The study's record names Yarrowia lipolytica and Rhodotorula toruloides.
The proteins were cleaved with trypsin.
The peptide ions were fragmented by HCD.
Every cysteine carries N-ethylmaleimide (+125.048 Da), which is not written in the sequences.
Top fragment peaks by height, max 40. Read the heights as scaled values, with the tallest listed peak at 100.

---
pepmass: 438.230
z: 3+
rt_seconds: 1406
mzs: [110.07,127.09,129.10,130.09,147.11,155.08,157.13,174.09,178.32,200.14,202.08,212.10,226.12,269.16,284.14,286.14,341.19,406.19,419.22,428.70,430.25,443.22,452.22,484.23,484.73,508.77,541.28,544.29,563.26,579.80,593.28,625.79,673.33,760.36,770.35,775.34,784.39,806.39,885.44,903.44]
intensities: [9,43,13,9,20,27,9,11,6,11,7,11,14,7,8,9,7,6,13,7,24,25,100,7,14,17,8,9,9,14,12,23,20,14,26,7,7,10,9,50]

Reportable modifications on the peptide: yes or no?
No modifications to list.

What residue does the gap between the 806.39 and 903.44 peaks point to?
They sit 97.05 apart, and that matches proline (P) (residue mass 97.05).

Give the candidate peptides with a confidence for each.
GPAALPNVHDGHK (confidence 0.99)

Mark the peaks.
110.07 is imm H; 127.09 is a2; 129.10 is y1-H2O; 130.09 is y1-NH3; 147.11 is y1; 155.08 is b2; 212.10 is int(PN); 226.12 is b3; 341.19 is y3; 419.22 is y12+++; 443.22 is y8-H2O++; 452.22 is y8++; 508.77 is y9++; 544.29 is y10++; 563.26 is int(PNVHD); 579.80 is y11++; 593.28 is y5; 806.39 is y7; 885.44 is y8-H2O; 903.44 is y8